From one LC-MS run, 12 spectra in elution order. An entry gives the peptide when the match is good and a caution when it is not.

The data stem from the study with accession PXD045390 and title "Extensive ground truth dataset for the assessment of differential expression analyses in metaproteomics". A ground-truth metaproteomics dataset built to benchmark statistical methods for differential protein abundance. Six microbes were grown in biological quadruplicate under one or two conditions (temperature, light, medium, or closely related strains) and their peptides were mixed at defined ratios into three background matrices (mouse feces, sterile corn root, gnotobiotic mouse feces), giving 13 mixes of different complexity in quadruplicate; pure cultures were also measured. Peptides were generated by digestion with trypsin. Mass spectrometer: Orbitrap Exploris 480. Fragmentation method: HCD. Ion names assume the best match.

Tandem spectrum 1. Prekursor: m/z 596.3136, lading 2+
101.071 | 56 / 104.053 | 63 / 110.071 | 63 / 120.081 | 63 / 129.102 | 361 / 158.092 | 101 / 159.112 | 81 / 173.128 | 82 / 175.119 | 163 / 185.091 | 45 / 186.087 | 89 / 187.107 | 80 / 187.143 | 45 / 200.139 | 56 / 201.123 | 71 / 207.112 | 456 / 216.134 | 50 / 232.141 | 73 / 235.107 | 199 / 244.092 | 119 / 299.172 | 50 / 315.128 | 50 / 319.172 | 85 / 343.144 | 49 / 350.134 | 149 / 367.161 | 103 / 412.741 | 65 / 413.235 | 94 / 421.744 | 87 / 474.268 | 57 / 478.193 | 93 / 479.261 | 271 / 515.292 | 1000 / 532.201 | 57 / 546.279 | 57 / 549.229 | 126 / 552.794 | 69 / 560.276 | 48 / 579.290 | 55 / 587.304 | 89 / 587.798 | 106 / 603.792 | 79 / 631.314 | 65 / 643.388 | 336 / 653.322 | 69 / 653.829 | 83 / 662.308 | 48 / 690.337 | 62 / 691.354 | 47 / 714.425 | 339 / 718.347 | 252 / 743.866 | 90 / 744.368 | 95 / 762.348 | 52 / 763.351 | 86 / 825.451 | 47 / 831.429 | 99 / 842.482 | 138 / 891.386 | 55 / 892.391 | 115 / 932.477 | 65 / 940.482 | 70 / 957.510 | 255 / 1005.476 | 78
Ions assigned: [(175.119, "y1"), (319.172, "y3"), (515.292, "y5"), (643.388, "y6"), (714.425, "y7"), (842.482, "y8"), (421.744, "y8++"), (957.510, "y9"), (479.261, "y9++"), (552.794, "y10++"), (235.107, "b2"), (350.134, "b3"), (478.193, "b4"), (549.229, "b5"), (158.092, "y1-NH3"), (825.451, "y8-NH3"), (412.741, "y8-H2O++"), (413.235, "y8-NH3++"), (940.482, "y9-NH3"), (532.201, "b5-NH3"), (207.112, "a2"), (587.304, "precursor-H2O++"), (587.798, "precursor-NH3++"), (200.139, "int. AK"), (244.092, "int. DQ"), (315.128, "int. DQA"), (101.071, "imm Q"), (120.081, "imm F")]
Peptide: SFDQAKPVGSR (very strong)
Share of listed intensity explained: 62%; Cleavages seen: 8 of 10

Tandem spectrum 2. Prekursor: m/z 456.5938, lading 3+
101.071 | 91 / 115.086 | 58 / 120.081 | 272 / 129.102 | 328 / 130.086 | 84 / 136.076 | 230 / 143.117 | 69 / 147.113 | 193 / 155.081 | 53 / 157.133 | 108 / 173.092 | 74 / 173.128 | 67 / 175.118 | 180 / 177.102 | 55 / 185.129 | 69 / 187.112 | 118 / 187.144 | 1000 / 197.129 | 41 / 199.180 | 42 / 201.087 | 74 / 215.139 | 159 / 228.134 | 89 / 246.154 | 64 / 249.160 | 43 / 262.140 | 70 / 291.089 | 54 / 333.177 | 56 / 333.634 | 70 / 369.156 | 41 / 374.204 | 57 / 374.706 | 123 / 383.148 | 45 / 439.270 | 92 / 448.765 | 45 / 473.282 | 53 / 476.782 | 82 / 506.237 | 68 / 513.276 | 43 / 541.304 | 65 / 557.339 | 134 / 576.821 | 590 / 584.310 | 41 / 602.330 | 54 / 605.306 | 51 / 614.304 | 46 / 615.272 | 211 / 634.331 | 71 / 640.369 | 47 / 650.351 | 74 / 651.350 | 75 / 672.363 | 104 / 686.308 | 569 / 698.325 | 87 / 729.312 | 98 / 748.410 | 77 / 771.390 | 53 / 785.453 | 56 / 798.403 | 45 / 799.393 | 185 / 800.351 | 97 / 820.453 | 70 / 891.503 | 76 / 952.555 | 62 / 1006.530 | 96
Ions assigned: [(147.113, "y1"), (262.140, "y2"), (333.177, "y3"), (640.369, "y6"), (952.555, "y9"), (476.782, "y9++"), (541.304, "y10++"), (576.821, "y11++"), (215.139, "b2"), (129.102, "y1-H2O"), (130.086, "y1-NH3"), (439.270, "y8-H2O++"), (197.129, "b2-H2O"), (187.144, "a2")]
Peptide: TIAEGVRPPLADK selected as M+1 (very strong)
Share of listed intensity explained: 38%; Cleavages seen: 7 of 12

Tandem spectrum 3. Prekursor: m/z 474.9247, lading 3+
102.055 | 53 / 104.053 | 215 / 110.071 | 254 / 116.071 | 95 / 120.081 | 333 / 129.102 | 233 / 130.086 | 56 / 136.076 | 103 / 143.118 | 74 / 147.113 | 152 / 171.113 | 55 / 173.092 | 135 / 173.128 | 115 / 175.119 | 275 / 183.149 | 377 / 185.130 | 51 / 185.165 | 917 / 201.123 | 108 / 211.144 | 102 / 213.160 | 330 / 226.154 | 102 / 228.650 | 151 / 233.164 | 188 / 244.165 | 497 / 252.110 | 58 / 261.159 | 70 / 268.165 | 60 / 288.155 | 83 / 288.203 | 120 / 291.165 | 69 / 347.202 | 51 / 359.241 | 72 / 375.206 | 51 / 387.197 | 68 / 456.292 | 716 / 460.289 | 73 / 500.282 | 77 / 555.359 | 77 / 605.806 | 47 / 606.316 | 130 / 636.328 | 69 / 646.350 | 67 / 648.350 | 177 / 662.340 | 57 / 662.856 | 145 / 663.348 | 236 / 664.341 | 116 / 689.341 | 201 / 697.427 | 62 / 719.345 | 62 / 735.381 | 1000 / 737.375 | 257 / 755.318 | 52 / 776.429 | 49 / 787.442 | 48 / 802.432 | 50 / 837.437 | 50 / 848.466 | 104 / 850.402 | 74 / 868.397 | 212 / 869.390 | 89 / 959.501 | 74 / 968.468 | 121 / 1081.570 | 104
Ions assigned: [(175.119, "y1"), (359.241, "y3"), (456.292, "y4"), (228.650, "y4++"), (555.359, "y5"), (787.442, "y7"), (959.501, "y9"), (605.806, "y12++"), (662.340, "y13++"), (213.160, "b2"), (868.397, "b9"), (719.345, "b8-H2O"), (185.165, "a2"), (252.110, "int. GGH"), (104.053, "imm M"), (110.071, "imm H")]
Peptide: VLGGHGDTMVPLAR (very strong)
Share of listed intensity explained: 35%; Cleavages seen: 8 of 13

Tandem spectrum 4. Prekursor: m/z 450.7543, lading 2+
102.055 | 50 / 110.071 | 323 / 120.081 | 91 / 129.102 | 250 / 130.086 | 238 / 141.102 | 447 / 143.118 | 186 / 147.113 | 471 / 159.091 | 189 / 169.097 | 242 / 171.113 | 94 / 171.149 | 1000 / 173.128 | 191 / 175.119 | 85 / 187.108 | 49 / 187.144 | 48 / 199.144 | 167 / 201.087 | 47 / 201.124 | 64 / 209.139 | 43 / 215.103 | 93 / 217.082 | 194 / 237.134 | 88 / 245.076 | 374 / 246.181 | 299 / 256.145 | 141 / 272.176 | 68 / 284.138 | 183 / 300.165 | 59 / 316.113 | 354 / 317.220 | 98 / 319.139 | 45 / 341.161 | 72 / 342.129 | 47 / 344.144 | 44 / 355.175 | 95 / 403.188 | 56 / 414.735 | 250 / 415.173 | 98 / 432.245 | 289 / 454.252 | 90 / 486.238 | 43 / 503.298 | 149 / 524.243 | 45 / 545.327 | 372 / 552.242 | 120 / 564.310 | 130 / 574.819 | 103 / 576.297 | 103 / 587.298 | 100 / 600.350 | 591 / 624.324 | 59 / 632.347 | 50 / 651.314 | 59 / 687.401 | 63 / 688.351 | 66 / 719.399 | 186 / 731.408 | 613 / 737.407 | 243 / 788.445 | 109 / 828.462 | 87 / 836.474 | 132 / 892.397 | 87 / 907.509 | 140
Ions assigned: [(147.113, "y1"), (246.181, "y2"), (432.245, "y4"), (545.327, "y5"), (731.408, "y6"), (828.462, "y7"), (414.735, "y7++"), (169.097, "b2"), (355.175, "b3"), (129.102, "y1-H2O"), (130.086, "y1-NH3"), (141.102, "a2"), (486.238, "int. WIGE"), (102.055, "imm E"), (159.091, "imm W")]
Peptide: APWIGEVK selected as M+1 (very strong)
Share of listed intensity explained: 36%; Cleavages seen: 6 of 7

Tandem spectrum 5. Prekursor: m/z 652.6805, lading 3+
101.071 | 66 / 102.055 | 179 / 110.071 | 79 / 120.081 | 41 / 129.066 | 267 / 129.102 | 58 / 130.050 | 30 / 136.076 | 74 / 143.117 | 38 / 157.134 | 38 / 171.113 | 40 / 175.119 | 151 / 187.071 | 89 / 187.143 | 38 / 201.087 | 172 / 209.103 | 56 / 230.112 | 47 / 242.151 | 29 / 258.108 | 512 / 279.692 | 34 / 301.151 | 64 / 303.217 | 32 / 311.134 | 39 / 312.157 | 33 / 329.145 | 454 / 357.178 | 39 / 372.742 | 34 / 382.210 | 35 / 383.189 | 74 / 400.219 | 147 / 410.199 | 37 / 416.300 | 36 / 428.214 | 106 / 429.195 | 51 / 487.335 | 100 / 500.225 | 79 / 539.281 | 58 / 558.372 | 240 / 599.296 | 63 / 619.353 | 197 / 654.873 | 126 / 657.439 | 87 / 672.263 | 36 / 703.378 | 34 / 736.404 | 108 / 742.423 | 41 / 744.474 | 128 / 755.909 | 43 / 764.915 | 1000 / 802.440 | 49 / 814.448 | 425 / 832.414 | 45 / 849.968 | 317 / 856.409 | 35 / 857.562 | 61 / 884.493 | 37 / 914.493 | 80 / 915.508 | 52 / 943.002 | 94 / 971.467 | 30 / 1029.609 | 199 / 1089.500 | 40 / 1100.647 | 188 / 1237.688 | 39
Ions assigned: [(175.119, "y1"), (303.217, "y2"), (416.300, "y3"), (487.335, "y4"), (558.372, "y5"), (279.692, "y5++"), (657.439, "y6"), (744.474, "y7"), (372.742, "y7++"), (857.562, "y8"), (1029.609, "y10"), (1100.647, "y11"), (1237.688, "y12"), (619.353, "y12++"), (654.873, "y13++"), (736.404, "y14++"), (764.915, "y15++"), (814.448, "y16++"), (849.968, "y17++"), (914.493, "y18++"), (943.002, "y19++"), (129.066, "b2"), (258.108, "b3"), (329.145, "b4"), (428.214, "b5"), (755.909, "y15-H2O++"), (311.134, "b4-H2O"), (410.199, "b5-H2O"), (101.071, "a2"), (230.112, "a3"), (301.151, "a4"), (400.219, "a5"), (143.117, "int. AV-CO"), (171.113, "int. AV"), (187.071, "int. GE"), (201.087, "int. EA"), (209.103, "int. AH"), (242.151, "int. VAA"), (357.178, "int. GEAV"), (102.055, "imm E"), (110.071, "imm H"), (136.076, "imm Y")]
Peptide: AGEAVGYAHAGDLSVAALKR (very strong)
Share of listed intensity explained: 86%; Cleavages seen: 18 of 19

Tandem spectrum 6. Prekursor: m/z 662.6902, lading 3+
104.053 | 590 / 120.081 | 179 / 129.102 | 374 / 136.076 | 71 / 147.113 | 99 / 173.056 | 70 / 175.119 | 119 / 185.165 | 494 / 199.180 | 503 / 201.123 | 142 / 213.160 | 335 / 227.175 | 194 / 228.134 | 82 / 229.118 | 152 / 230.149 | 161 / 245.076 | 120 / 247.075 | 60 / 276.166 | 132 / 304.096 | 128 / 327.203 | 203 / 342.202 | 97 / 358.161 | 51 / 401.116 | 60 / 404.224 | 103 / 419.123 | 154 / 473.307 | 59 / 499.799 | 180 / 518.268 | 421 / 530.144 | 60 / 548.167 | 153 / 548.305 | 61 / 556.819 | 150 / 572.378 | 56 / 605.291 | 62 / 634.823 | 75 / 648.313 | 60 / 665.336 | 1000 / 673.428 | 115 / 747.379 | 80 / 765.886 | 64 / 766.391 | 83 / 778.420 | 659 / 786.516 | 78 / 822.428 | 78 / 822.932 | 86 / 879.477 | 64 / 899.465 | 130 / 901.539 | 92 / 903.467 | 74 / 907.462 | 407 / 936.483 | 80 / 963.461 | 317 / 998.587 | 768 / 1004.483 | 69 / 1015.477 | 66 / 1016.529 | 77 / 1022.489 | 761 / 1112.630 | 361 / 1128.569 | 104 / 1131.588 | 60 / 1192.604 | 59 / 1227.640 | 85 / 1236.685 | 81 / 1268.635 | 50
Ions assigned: [(147.113, "y1"), (747.379, "y7"), (903.467, "y9"), (1131.588, "y11"), (1268.635, "y12"), (634.823, "y12++"), (765.886, "y14++"), (822.428, "y15++"), (936.483, "y17++"), (229.118, "b2"), (342.202, "b3"), (129.102, "y1-H2O"), (201.123, "a2"), (136.076, "imm Y"), (766.391, "y14++ M+1"), (822.932, "y15++ M+1")]
Peptide: IDILYVHDLGVYTHGAAK selected as M+1 (strong)
Share of listed intensity explained: 14%; Cleavages seen: 9 of 17

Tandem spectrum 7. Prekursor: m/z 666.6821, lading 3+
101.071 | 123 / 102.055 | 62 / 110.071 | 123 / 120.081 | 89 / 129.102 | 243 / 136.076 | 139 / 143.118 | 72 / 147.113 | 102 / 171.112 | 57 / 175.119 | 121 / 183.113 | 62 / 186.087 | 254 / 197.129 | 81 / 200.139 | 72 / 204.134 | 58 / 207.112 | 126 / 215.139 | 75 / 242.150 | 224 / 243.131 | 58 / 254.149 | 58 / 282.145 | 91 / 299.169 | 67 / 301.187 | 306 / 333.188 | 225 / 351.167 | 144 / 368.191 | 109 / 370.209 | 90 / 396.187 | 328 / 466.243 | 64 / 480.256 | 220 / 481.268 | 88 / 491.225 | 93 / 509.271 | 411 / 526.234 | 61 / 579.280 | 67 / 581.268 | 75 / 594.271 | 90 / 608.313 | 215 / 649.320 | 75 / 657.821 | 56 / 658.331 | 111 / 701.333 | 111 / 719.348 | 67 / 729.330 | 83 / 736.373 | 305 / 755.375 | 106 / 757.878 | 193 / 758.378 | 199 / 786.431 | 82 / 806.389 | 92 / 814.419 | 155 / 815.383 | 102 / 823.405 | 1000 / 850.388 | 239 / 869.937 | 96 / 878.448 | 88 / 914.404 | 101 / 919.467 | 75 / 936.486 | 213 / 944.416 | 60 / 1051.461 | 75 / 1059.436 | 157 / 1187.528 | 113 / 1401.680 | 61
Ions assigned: [(175.119, "y1"), (466.243, "y3"), (581.268, "y4"), (944.416, "y7"), (1059.436, "y8"), (1187.528, "y9"), (594.271, "y9++"), (701.333, "y11++"), (757.878, "y12++"), (814.419, "y13++"), (878.448, "y14++"), (242.150, "b3"), (370.209, "b4"), (869.937, "y14-NH3++"), (101.071, "a2"), (299.169, "int. GLQ"), (102.055, "imm E"), (120.081, "imm F"), (136.076, "imm Y"), (758.378, "y12++ M+1")]
Peptide: AGLQIITIKDESFDQYR selected as M+1 (very strong)
Share of listed intensity explained: 26%; Cleavages seen: 10 of 16

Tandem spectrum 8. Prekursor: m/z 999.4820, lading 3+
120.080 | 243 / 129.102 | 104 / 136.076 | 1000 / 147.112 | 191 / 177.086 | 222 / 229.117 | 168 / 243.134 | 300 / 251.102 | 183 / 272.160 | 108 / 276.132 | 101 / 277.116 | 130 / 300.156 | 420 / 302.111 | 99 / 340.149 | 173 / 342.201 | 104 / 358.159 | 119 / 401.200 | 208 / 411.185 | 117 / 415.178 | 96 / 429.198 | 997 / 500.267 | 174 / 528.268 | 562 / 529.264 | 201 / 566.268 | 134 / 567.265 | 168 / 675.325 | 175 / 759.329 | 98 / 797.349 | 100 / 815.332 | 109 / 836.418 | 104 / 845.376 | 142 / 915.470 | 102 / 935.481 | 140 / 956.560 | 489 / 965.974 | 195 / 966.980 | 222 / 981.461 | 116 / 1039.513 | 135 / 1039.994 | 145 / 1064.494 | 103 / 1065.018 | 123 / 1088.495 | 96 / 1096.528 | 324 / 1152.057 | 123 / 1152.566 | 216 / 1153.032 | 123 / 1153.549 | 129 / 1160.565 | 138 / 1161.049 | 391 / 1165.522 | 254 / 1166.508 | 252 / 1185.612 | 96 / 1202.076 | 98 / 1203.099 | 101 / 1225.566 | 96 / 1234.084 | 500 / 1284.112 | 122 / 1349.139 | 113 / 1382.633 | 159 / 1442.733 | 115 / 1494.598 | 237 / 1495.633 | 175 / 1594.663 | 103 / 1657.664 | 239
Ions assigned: [(147.112, "y1"), (956.560, "y9"), (1185.612, "y11"), (1442.733, "y13"), (836.418, "y16++"), (915.470, "y18++"), (965.974, "y19++"), (1039.513, "y20++"), (1096.528, "y21++"), (1160.565, "y22++"), (1234.084, "y23++"), (300.156, "b3"), (429.198, "b4"), (528.268, "b5"), (675.325, "b6"), (1165.522, "b10"), (129.102, "y1-H2O"), (1152.057, "y22-NH3++"), (1225.566, "y23-NH3++"), (411.185, "b4-H2O"), (272.160, "a3"), (401.200, "a4"), (229.117, "int. DI"), (243.134, "int. IE"), (340.149, "int. DIE-H2O"), (342.201, "int. IEV"), (358.159, "int. DIE"), (120.080, "imm F"), (1152.566, "y22-NH3++ M+1")]
Peptide: ADIEVFQNM[+15.9949]TGTTGAAWNDPVRGGELTK selected as M+2 (strong)
Share of listed intensity explained: 53%; Cleavages seen: 13 of 27

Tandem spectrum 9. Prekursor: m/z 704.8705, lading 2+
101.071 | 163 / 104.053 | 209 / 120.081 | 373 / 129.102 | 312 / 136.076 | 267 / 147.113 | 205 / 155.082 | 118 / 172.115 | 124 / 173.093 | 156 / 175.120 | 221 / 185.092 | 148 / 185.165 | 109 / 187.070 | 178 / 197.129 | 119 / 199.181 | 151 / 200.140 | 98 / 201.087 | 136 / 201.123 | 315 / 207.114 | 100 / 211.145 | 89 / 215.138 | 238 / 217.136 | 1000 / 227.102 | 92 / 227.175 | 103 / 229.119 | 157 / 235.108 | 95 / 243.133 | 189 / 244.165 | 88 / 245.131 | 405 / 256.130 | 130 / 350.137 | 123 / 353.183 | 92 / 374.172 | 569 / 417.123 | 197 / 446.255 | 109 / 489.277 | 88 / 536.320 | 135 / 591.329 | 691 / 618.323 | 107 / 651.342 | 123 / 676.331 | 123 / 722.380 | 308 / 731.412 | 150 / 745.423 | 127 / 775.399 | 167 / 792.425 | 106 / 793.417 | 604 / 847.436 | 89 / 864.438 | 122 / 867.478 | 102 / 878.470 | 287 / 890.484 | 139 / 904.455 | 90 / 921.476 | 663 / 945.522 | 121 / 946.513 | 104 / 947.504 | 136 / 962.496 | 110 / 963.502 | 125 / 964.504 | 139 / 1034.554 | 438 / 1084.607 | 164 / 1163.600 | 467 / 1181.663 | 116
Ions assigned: [(175.120, "y1"), (536.320, "y4"), (651.342, "y5"), (722.380, "y6"), (793.417, "y7"), (921.476, "y8"), (1034.554, "y9"), (1163.600, "y10"), (245.131, "b2"), (374.172, "b3"), (353.183, "y6-NH3++"), (775.399, "y7-H2O"), (904.455, "y8-NH3"), (217.136, "a2"), (187.070, "int. AD"), (197.129, "int. LT-H2O"), (201.123, "int. DL-CO"), (215.138, "int. LT"), (229.119, "int. DL"), (243.133, "int. IE"), (101.071, "imm Q"), (104.053, "imm M"), (120.081, "imm F")]
Peptide: MIEIQAADLTFR selected as M+1 (very strong)
Share of listed intensity explained: 54%; Cleavages seen: 8 of 11

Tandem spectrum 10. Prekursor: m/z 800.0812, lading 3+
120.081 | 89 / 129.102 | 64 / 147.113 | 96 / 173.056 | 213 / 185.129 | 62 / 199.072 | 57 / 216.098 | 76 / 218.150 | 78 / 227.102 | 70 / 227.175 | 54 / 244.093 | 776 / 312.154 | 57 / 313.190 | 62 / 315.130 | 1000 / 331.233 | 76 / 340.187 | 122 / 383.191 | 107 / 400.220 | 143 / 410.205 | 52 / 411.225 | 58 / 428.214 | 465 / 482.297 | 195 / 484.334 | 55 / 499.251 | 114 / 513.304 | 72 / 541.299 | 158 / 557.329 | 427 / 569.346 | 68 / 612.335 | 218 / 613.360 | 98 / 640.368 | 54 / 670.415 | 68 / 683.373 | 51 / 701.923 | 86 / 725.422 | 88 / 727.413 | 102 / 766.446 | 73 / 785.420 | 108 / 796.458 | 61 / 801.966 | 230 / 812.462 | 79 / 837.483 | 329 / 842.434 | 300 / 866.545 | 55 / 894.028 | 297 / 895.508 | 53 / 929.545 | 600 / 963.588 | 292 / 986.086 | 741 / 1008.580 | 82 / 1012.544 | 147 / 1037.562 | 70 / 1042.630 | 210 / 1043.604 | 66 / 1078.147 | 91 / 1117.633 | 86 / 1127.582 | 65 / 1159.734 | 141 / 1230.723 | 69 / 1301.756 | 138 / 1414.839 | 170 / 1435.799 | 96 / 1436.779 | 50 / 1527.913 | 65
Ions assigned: [(613.360, "y5"), (785.420, "y7"), (842.434, "y8"), (1012.544, "y10"), (120.081, "imm F")]
Peptide: AVNTPSPEESFLLGLGGDEPVLR selected as M+1 (weak)

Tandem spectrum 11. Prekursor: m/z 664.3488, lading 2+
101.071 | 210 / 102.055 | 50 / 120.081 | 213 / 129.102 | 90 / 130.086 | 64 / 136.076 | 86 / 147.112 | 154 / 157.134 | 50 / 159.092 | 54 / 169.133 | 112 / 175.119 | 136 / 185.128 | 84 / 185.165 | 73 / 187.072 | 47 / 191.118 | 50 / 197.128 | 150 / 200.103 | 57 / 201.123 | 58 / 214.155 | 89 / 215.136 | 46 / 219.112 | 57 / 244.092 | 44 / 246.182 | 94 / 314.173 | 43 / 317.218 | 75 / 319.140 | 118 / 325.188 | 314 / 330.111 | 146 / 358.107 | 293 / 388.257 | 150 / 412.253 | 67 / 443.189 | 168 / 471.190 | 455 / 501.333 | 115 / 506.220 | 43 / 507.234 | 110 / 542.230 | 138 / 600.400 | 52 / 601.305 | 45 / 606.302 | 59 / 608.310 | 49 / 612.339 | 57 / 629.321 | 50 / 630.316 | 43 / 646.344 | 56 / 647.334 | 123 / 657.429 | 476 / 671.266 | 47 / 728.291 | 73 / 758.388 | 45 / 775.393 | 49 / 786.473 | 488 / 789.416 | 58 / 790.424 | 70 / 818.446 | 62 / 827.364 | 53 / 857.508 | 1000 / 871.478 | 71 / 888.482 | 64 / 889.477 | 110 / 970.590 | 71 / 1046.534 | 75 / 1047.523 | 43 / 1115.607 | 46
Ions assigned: [(147.112, "y1"), (246.182, "y2"), (317.218, "y3"), (388.257, "y4"), (501.333, "y5"), (600.400, "y6"), (657.429, "y7"), (786.473, "y8"), (857.508, "y9"), (970.590, "y10"), (358.107, "b3"), (471.190, "b4"), (542.230, "b5"), (671.266, "b6"), (728.291, "b7"), (827.364, "b8"), (129.102, "y1-H2O"), (130.086, "y1-NH3"), (330.111, "a3"), (157.134, "int. IA-CO"), (185.128, "int. IA"), (187.072, "int. EG"), (314.173, "int. IAE"), (102.055, "imm E")]
Peptide: C[+39.9949]DVIAEGVIAAVK (moderate)

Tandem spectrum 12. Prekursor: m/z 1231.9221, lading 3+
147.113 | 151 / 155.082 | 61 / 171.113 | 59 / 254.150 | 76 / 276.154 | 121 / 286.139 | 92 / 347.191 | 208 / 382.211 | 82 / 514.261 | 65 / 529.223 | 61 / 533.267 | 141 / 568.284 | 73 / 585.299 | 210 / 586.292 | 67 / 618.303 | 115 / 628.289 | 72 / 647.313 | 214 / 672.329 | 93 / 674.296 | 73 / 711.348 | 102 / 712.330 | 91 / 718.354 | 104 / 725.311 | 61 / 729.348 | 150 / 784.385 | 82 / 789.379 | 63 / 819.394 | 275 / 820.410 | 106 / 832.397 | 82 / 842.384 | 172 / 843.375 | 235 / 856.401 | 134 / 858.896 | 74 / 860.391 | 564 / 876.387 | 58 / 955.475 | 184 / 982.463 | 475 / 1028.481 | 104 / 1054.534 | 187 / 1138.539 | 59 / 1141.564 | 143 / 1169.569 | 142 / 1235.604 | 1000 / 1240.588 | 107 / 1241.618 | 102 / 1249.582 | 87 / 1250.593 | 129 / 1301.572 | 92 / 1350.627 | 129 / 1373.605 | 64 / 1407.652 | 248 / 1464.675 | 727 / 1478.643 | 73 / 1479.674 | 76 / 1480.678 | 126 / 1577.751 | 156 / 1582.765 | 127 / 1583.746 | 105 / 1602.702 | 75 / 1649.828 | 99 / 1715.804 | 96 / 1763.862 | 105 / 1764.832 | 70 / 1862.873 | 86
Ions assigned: [(147.113, "y1"), (276.154, "y2"), (347.191, "y3"), (533.267, "y4"), (647.313, "y5"), (718.354, "y6"), (819.394, "y7"), (982.463, "y8"), (1138.539, "y10"), (1235.604, "y11"), (618.303, "y11++"), (1350.627, "y12"), (1407.652, "y13"), (1464.675, "y14"), (1577.751, "y15"), (789.379, "y15++"), (1862.873, "y18"), (171.113, "b2"), (514.261, "b6"), (585.299, "b7"), (672.329, "b8"), (729.348, "b9"), (876.387, "b10"), (382.211, "b5-H2O"), (711.348, "b9-H2O"), (712.330, "b9-NH3"), (155.082, "int. PG"), (254.150, "int. PGV"), (286.139, "int. VDA")]
Peptide: AVASANASGM[+15.9949]PALSDDSGLVVDALGGDPGVYTANWAEK selected as M+1 (weak); alternatively AVASANASGMP[+15.9949]ALSDDSGLVVDALGGDPGVYTANWAEK selected as M+1 (very weak)